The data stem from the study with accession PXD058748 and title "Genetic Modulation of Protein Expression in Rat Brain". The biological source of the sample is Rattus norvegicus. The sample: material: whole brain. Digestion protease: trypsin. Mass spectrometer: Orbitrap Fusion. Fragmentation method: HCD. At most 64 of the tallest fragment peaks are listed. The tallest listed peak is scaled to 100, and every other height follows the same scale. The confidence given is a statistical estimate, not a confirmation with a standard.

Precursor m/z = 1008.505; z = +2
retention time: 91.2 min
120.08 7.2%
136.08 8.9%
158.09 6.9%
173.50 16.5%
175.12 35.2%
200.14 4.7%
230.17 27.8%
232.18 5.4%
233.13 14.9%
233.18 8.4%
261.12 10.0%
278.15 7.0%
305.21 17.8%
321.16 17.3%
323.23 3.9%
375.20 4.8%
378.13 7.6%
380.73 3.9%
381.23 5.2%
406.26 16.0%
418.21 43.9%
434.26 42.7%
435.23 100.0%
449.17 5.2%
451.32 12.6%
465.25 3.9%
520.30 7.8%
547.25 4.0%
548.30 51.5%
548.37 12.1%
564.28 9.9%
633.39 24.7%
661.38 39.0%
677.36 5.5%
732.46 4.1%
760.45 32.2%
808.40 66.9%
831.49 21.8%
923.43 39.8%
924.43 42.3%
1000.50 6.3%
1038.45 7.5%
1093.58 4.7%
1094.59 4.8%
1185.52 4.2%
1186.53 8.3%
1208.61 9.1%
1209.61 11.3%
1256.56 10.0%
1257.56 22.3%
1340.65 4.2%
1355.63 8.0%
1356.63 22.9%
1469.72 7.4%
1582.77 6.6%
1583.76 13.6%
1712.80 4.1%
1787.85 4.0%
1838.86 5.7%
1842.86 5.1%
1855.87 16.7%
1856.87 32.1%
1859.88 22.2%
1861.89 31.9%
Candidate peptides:
1. [TMTpro]-ENIVAFDDMIEPYR - 0.99
Molecular formula: C84[13C]7H139N19[15N]2O28S
Explained intensity: 70%
Cleavages seen: 12 of 13
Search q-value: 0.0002
Fragment matches:
- immonium F, 120.08
- immonium Y, 136.08
- y1-NH3, 158.09
- y1, 175.12
- int. PY-CO, 233.13
- int. PY, 261.12
- intact tag, 305.21
- y2-NH3, 321.16
- int. FDD, 378.13
- a1, 406.26
- y3-NH3, 418.21
- b1, 434.26
- y3, 435.23
- int. AFDD, 449.17
- a2, 520.30
- y4-NH3, 547.25
- b2, 548.30
- y4, 564.28
- a3, 633.39
- b3, 661.38
- y5, 677.36
- a4, 732.46
- b4, 760.45
- y6, 808.40
- b5, 831.49
- y7, 923.43
- y7 isotope, 924.43
- y8, 1038.45
- b7, 1093.58
- b7 isotope, 1094.59
- y9, 1185.52
- b8, 1208.61
- b8 isotope, 1209.61
- y10, 1256.56
- y11, 1355.63
- y13, 1582.77